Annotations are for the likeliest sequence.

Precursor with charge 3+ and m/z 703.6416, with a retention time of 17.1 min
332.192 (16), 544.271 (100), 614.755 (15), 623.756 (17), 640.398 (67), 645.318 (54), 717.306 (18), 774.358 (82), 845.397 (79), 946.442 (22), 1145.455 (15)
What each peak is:
y(5) 544.271
y(7) 774.358
y(8) 845.397
y(6) 645.318
y(9) 946.442
b(7) 717.306
b(12)-H2O^2 623.756
y(3) 332.192
b(11)-H2O 1145.455
Rank 1: SKEGDEASEETTAETPDANK, 0.90
Elemental formula: C83H133N23O41 | Precursor mass error: +0.0 ppm | Matched intensity: 83% | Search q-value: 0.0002 | Observed mass: 2107.903 Da

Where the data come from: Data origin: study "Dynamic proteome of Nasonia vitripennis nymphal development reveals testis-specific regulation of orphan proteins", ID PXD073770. The biological source of the sample is Nasonia vitripennis. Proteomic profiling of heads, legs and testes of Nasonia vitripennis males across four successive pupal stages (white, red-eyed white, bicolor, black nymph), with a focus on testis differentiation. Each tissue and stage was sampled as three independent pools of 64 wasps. For digestion, trypsin was used. Acquisition instrument: Q Exactive HF.